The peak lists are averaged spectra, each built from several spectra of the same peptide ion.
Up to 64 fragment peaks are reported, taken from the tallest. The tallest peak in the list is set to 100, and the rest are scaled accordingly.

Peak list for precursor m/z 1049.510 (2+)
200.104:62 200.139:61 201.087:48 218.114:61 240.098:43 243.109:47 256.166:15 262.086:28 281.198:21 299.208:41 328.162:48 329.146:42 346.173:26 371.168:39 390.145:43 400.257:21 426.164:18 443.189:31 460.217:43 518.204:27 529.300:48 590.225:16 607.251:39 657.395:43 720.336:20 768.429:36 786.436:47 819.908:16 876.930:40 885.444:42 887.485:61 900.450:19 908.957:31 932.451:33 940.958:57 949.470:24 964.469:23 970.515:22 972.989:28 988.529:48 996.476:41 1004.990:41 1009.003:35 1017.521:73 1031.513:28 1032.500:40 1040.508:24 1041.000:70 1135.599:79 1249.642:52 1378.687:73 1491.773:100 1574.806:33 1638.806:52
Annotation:
ion	m/z
y2	218.114
y3	346.173
y4	460.217
y5	607.251
y6	720.336
b2	200.139
b3	299.208
b4	400.257
b5	529.300
b6	657.395
b7	786.436
b8	887.485
b9	988.529
b10	1135.599
b11	1249.642
b12	1378.687
b13	1491.773
b14	1638.806
b14 2+	819.908
b15 2+	876.930
b16 2+	940.958
b17 2+	1004.990
y2-H2O	200.104
y2-NH3	201.087
y3-H2O	328.162
y3-NH3	329.146
y4-NH3	443.189
y5-NH3	590.225
b3-H2O	281.198
b7-H2O	768.429
b9-H2O	970.515
b14-CH4SO	1574.806
b16-NH3 2+	932.451
b17-NH3 2+	996.476
p-CH4SO 2+	1017.521
p-H2O 2+	1040.508
p-NH3 2+	1041.000
NQ internal	243.109
M[Oxidation]N internal	262.086
NQQ internal	371.168
M[Oxidation]NQ internal	390.145
M[Oxidation]NQQ internal	518.204
Likeliest peptide: AKVTEKETTFNELM[Oxidation]NQQA
Conf.: 99%
Mods: oxidation on M14
Share of listed intensity explained: 84%
From protein: Trigger factor (tig, P0A850)
Taxon: Escherichia coli
Residues the ladder does not order: A1-K2

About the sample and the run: The sample comes from Escherichia coli. Spectra were acquired by HCD fragmentation.